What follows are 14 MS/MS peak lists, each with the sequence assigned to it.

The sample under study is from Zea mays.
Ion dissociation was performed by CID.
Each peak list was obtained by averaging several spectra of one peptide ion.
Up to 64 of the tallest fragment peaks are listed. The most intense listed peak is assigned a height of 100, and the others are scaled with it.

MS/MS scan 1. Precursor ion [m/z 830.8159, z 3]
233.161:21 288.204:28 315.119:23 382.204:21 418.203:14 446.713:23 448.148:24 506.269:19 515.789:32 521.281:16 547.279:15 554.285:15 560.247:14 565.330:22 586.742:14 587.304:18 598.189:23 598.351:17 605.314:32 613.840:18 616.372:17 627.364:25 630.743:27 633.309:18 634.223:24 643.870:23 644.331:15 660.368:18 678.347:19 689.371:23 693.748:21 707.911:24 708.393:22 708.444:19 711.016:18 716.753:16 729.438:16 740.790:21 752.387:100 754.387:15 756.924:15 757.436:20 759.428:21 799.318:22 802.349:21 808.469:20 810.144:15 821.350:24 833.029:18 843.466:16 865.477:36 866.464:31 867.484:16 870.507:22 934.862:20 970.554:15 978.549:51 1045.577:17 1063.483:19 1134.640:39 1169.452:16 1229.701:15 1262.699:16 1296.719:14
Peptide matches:
  ALTNFIVTVAVVGAGVLLFTTDIR (fairly high)
Matched intensity: 31%; Backbone bonds with an ion: 10 of 23
What each peak is: 288.204 [y2] | 605.314 [y5] | 752.387 [y6] | 865.477 [y7] | 978.549 [y8] | 1134.640 [y10] | 1262.699 [y12] | 547.279 [b5] | 660.368 [b6] | 759.428 [b7] | 587.304 [y5-18] | 757.436 [y15-18^2] | 382.204 [b4-18] | 843.466 [b8-17]

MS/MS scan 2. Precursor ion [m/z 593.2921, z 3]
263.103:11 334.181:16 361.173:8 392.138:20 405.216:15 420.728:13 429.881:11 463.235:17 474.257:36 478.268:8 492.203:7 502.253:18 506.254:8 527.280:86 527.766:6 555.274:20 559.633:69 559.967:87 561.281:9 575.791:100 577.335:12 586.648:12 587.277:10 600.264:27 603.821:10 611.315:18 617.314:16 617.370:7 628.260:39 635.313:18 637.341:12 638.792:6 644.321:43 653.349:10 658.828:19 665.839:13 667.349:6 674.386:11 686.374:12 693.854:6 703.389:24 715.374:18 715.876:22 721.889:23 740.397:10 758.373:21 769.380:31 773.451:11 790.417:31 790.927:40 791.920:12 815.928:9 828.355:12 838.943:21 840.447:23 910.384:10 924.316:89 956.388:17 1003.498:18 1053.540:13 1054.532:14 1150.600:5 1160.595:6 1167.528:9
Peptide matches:
  DFEVHPGAGVSAHIEGR (high)
Matched intensity: 34%; Backbone bonds with an ion: 11 of 16
What each peak is: 361.173 [y3] | 474.257 [y4] | 611.315 [y5] | 769.380 [y7] | 463.235 [y9^2] | 1053.540 [y11] | 575.791 [y12^2] | 644.321 [y13^2] | 693.854 [y14^2] | 758.373 [y15^2] | 263.103 [b2] | 392.138 [b3] | 628.260 [b5] | 910.384 [b9] | 1167.528 [b12] | 635.313 [y13-18^2] | 600.264 [a5] | 587.277 [p-18^3] | 334.181 [VHP internal] | 1054.532 [y11 M+1]

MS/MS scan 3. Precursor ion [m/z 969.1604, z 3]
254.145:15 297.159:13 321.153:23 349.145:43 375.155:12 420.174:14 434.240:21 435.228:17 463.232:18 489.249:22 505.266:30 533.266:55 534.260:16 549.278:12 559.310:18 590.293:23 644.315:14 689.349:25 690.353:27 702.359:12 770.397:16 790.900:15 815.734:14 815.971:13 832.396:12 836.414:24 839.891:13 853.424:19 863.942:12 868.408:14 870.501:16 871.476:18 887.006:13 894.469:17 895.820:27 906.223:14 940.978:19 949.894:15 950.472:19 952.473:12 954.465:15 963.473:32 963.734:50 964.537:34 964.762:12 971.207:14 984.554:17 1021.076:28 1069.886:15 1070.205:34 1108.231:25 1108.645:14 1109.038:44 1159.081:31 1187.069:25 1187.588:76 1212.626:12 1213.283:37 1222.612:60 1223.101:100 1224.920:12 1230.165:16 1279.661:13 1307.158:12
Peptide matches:
  AGGYIAGVFC(cam)AIVSHPADNLVSFLNNAK (fairly high)
Matched intensity: 38%; Backbone bonds with an ion: 9 of 27
What each peak is: 559.310 [y5] | 770.397 [y14^2] | 1109.038 [y20^2] | 1187.069 [y22^2] | 1222.612 [y23^2] | 349.145 [b4] | 533.266 [b6] | 590.293 [b7] | 689.349 [b8] | 836.414 [b9] | 1279.661 [b13] | 644.315 [y12-18^2] | 321.153 [a4] | 505.266 [a6] | 963.473 [p-17^3] | 534.260 [b6 M+1] | 1223.101 [y23^2 M+1]

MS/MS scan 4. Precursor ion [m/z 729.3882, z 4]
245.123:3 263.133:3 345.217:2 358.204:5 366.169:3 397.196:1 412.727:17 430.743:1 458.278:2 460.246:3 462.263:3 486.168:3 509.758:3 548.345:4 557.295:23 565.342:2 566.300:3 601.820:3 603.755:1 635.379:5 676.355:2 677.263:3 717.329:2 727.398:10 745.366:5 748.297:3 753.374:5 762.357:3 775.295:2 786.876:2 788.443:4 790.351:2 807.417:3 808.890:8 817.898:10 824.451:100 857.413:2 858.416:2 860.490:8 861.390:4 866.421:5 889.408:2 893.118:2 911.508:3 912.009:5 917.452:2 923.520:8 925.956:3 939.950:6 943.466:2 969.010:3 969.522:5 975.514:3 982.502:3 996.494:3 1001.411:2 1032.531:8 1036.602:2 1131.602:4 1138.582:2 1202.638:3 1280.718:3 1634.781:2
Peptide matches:
  ALLLHSPQN(deam)GVASDTEPFLVPGLPDAVR (high)
Matched intensity: 75%; Backbone bonds with an ion: 17 of 27
What each peak is: 345.217 [y3] | 460.246 [y4] | 557.295 [y5] | 727.398 [y7] | 824.451 [y8] | 412.727 [y8^2] | 923.520 [y9] | 462.263 [y9^2] | 1036.602 [y10] | 1280.718 [y12] | 548.345 [b5] | 635.379 [b6] | 860.490 [b8] | 430.743 [b8^2] | 975.514 [b9] | 1032.531 [b10] | 1131.602 [b11] | 566.300 [b11^2] | 1202.638 [b12] | 601.820 [b12^2] | 753.374 [b15^2] | 1634.781 [b16] | 817.898 [b16^2] | 866.421 [b17^2] | 939.950 [b18^2] | 996.494 [b19^2] | 807.417 [y8-17] | 808.890 [b16-18^2] | 857.413 [b17-18^2] | 245.123 [PF internal] | 358.204 [PFL internal]

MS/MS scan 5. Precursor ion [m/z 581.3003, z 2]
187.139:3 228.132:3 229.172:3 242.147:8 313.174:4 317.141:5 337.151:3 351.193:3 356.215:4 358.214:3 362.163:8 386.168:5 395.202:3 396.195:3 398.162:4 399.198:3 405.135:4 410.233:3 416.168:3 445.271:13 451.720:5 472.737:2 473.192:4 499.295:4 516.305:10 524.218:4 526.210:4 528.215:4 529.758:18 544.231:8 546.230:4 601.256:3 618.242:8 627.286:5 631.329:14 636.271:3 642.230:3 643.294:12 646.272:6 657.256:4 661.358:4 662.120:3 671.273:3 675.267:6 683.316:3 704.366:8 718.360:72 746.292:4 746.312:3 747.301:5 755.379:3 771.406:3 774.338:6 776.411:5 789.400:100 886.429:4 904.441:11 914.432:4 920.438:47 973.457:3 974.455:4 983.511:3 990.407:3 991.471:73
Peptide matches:
  AVAMASDAAQVK (high)
Matched intensity: 62%; Backbone bonds with an ion: 7 of 11
What each peak is: 445.271 [y4] | 516.305 [y5] | 631.329 [y6] | 718.360 [y7] | 789.400 [y8] | 395.202 [y8^2] | 920.438 [y9] | 991.471 [y10] | 242.147 [b3] | 646.272 [b7] | 451.720 [y9-18^2] | 973.457 [y10-18] | 974.455 [y10-17] | 228.132 [QV internal] | 405.135 [MASD internal]

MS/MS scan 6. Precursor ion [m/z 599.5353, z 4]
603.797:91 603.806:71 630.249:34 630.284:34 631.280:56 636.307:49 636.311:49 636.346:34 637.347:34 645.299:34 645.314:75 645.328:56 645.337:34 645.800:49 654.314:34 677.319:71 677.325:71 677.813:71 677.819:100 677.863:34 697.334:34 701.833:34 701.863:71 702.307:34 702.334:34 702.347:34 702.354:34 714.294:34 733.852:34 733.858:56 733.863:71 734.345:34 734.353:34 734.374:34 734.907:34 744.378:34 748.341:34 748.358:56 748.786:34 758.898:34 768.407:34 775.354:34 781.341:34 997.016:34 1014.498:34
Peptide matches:
  DSAENLGELLM(ox)GDRIENSPYR (fairly high)
Matched intensity: 35%; Backbone bonds with an ion: 6 of 20
What each peak is: 636.311 [y5] | 603.797 [y10^2] | 677.319 [y11^2] | 733.858 [y12^2] | 997.016 [y17^2] | 630.284 [b6] | 748.341 [y6-17] | 645.314 [y11-64^2] | 701.863 [y12-64^2] | 677.813 [y11^2 M+1] | 677.819 [y11^2 M+1] | 734.353 [y12^2 M+1]

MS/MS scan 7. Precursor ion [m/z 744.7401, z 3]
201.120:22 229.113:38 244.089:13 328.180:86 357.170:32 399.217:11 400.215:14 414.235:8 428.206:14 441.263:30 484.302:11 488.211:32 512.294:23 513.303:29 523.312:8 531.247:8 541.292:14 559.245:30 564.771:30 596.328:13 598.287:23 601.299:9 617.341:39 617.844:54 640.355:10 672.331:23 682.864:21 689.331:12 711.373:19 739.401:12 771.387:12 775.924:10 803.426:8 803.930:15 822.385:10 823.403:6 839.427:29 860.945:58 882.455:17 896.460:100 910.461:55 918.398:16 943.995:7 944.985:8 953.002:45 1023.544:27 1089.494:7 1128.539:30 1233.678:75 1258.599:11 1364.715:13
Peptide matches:
  DLVLAN(deam)GALMPLLAQLNEHAK (high)
Matched intensity: 71%; Backbone bonds with an ion: 13 of 20
What each peak is: 598.287 [y5] | 711.373 [y6] | 839.427 [y7] | 910.461 [y8] | 1023.544 [y9] | 1233.678 [y11] | 617.341 [y11^2] | 1364.715 [y12] | 682.864 [y12^2] | 739.401 [y13^2] | 803.426 [y15^2] | 860.945 [y16^2] | 896.460 [y17^2] | 953.002 [y18^2] | 229.113 [b2] | 328.180 [b3] | 441.263 [b4] | 512.294 [b5] | 822.385 [y7-17] | 943.995 [y18-18^2] | 201.120 [a2] | 484.302 [a5] | 244.089 [NE internal] | 357.170 [LNE internal] | 399.217 [VLAN(deam) internal] | 523.312 [PLLAQ internal] | 617.844 [y11^2 M+1] | 803.930 [y15^2 M+1]

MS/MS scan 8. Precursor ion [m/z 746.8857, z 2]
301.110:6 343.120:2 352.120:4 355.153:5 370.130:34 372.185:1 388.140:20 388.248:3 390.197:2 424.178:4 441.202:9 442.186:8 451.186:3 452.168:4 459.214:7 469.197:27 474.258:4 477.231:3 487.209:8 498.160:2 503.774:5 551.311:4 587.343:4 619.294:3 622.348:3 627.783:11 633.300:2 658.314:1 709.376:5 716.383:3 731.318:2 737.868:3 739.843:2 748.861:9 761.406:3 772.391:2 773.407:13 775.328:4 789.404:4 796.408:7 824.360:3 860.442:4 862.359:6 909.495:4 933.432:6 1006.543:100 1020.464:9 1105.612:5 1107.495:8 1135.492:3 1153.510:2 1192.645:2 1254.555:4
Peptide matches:
  DANSVPLSSAYGLAK (high)
Matched intensity: 62%; Backbone bonds with an ion: 9 of 14
What each peak is: 388.248 [y4] | 551.311 [y5] | 622.348 [y6] | 709.376 [y7] | 796.408 [y8] | 909.495 [y9] | 1006.543 [y10] | 503.774 [y10^2] | 1105.612 [y11] | 1192.645 [y12] | 301.110 [b3] | 388.140 [b4] | 487.209 [b5] | 390.197 [y8-17^2] | 370.130 [b4-18] | 469.197 [b5-18] | 459.214 [a5] | 737.868 [p-18^2] | 372.185 [ANSV internal] | 619.294 [PLSSAY internal]

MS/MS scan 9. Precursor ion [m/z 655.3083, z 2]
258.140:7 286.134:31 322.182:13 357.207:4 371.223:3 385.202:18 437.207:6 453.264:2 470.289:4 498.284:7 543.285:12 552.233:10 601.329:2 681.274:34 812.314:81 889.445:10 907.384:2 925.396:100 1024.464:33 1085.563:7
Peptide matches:
  DGLVLMEDDFR (high)
Matched intensity: 91%; Backbone bonds with an ion: 7 of 10
What each peak is: 322.182 [y2] | 437.207 [y3] | 552.233 [y4] | 681.274 [y5] | 812.314 [y6] | 925.396 [y7] | 1024.464 [y8] | 286.134 [b3] | 385.202 [b4] | 498.284 [b5] | 907.384 [y7-18] | 258.140 [a3] | 357.207 [a4] | 470.289 [a5]

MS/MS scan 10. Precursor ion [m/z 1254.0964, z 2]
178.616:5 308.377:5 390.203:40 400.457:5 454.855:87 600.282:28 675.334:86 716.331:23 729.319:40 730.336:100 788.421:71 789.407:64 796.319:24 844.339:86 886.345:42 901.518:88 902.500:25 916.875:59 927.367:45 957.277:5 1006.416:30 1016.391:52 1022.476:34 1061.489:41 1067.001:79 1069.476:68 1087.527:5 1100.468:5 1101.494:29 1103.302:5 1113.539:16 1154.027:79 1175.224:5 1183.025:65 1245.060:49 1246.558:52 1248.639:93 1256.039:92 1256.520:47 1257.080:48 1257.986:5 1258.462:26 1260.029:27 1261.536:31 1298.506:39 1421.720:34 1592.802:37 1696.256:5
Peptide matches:
  AEVATGAEDAGNSSSTGTILDGISGAR (fairly high)
Matched intensity: 35%; Backbone bonds with an ion: 10 of 26
What each peak is: 390.203 [y4] | 675.334 [y7] | 788.421 [y8] | 901.518 [y9] | 1421.720 [y15] | 1592.802 [y17] | 1154.027 [y25^2] | 600.282 [b7] | 729.319 [b8] | 844.339 [b9] | 1069.476 [b12-17] | 1245.060 [p-18^2]

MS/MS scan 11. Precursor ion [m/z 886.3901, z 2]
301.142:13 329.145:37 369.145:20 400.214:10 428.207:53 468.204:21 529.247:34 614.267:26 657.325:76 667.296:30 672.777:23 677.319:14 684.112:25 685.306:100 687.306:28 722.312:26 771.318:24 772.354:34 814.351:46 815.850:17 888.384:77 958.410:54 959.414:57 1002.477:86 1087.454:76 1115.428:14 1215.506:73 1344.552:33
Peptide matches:
  AADAVEGAEADDPAADGAR (fairly high)
Matched intensity: 69%; Backbone bonds with an ion: 8 of 18
What each peak is: 657.325 [y7] | 772.354 [y8] | 958.410 [y10] | 1087.454 [y11] | 1215.506 [y13] | 1344.552 [y14] | 672.777 [y14^2] | 722.312 [y15^2] | 329.145 [b4] | 428.207 [b5] | 614.267 [b7] | 685.306 [b8] | 814.351 [b9] | 1115.428 [b12] | 667.296 [b8-18] | 301.142 [a4] | 400.214 [a5] | 959.414 [y10 M+1]

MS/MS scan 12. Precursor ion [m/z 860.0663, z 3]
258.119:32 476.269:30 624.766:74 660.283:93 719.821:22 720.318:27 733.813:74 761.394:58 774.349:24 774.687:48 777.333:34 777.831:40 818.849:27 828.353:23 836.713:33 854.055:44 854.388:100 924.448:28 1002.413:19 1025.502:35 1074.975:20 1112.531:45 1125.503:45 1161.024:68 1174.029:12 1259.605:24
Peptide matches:
  AWATDDHSLHNAFSTYGEVLESK (high)
Matched intensity: 89%; Backbone bonds with an ion: 11 of 22
What each peak is: 476.269 [y4] | 761.394 [y7] | 924.448 [y8] | 1025.502 [y9] | 1112.531 [y10] | 1259.605 [y11] | 1074.975 [y19^2] | 1125.503 [y20^2] | 1161.024 [y21^2] | 774.349 [y21^3] | 258.119 [b2] | 624.766 [b11^2] | 660.283 [b12^2] | 733.813 [b13^2] | 777.333 [b14^2] | 1002.413 [b18^2] | 818.849 [b15-18^2] | 854.055 [p-18^3] | 854.388 [p-17^3] | 774.687 [y21^3 M+1] | 777.831 [b14^2 M+1]

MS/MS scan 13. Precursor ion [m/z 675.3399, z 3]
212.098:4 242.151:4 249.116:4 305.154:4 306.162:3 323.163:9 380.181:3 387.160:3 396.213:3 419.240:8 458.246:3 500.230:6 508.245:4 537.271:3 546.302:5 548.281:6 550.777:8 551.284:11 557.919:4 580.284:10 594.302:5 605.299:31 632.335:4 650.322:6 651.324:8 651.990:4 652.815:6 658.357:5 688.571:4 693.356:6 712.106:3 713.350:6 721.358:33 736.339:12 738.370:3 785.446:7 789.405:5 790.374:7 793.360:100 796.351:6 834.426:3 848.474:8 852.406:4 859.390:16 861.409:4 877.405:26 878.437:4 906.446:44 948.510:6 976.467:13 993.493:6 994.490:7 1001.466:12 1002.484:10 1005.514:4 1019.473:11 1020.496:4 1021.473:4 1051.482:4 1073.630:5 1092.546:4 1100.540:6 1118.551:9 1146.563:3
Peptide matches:
  AAPPQGAGAPGGSVLGMGELMR (high)
Matched intensity: 53%; Backbone bonds with an ion: 10 of 21
What each peak is: 419.240 [y3] | 548.281 [y4] | 605.299 [y5] | 736.339 [y6] | 793.360 [y7] | 906.446 [y8] | 1005.514 [y9] | 1092.546 [y10] | 650.322 [b8] | 721.358 [b9] | 1019.473 [b13] | 1118.551 [b14] | 1001.466 [b13-18] | 1100.540 [b14-18] | 693.356 [a9] | 212.098 [PGG internal] | 508.245 [PPQGAG internal] | 1002.484 [b13-18 M+1]

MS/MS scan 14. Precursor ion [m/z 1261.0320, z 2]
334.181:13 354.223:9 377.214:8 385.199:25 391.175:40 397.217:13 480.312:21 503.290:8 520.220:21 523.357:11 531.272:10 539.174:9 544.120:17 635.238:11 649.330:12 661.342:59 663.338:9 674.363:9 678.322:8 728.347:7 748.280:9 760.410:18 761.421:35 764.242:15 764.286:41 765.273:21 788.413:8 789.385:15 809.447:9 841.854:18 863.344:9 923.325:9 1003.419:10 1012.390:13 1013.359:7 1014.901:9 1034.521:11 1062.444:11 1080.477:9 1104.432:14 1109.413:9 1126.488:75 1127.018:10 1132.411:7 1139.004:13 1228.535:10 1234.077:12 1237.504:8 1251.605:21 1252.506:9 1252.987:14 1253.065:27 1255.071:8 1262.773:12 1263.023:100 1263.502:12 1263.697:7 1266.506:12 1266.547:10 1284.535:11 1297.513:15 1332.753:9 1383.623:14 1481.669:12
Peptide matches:
  ALEAIYVC(cam)C(cam)FGQDMVEDEDEK (high)
Matched intensity: 31%; Backbone bonds with an ion: 13 of 20
What each peak is: 391.175 [y3] | 520.220 [y4] | 635.238 [y5] | 764.286 [y6] | 863.344 [y7] | 1109.413 [y9] | 1237.504 [y10] | 1012.390 [y16^2] | 1104.432 [y18^2] | 385.199 [b4] | 661.342 [b6] | 760.410 [b7] | 1080.477 [b9] | 1284.535 [b11] | 1062.444 [b9-18] | 1266.547 [b11-18] | 1252.506 [p-17^2]